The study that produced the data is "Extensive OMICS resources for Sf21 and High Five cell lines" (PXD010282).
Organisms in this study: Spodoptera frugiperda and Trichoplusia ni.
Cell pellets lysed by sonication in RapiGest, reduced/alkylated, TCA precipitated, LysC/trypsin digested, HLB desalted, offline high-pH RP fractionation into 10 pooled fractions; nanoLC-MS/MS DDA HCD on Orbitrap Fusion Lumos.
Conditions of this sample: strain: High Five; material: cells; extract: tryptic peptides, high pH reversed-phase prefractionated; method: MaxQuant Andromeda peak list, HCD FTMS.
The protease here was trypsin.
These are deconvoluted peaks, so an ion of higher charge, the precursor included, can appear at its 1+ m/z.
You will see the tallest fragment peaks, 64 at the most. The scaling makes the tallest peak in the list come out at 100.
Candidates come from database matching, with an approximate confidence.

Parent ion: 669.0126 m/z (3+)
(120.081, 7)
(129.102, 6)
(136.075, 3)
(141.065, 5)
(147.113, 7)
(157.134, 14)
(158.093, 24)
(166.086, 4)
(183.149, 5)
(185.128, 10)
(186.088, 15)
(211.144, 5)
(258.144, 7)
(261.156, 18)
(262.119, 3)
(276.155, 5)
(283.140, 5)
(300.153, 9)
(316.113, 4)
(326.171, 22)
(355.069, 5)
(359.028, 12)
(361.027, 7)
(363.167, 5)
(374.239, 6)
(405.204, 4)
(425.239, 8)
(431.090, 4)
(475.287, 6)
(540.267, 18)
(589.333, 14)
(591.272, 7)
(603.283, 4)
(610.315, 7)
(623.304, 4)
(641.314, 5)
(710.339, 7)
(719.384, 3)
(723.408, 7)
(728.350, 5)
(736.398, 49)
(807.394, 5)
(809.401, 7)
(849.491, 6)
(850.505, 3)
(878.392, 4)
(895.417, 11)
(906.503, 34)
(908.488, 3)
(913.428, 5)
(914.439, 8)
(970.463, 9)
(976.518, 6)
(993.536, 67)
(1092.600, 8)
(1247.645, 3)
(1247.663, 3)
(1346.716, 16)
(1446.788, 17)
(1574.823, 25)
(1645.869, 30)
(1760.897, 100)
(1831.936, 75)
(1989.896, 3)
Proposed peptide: NAPLDVDTSVSGIFNTINK
Match confidence: firm
PTMs: none
Molecular formula: C87H141N23O31
Theoretical neutral mass: 2004.0164 Da
Share of listed intensity explained: 45%
Backbone bonds with an ion: 13 of 18
Protein: Uncharacterized protein LOC113504571 (LOC113504571, A0A7E5WPP9)
Protein positions: 207-225
Precursor neutral mass: 2004.016 Da
Residues whose order the peaks leave open: N1-A2, L4-V6, D7-S9
Peak identities:
mz,ion
120.08,F immonium
129.10,y1-H2O
147.11,y1
158.09,a2
186.09,b2
258.14,int(SGI)
261.16,y2
283.14,b3
326.17,int(PLD)
363.17,int(FNT)
374.24,y3
425.24,y7 2+
475.29,y4
540.27,int(PLDVD)
589.33,y5
610.32,b6
641.31,int(PLDVDT)
736.40,y6
849.49,y7
895.42,b9-H2O
906.50,y8
913.43,b9
976.52,y9-NH3
993.54,y9
1092.60,y10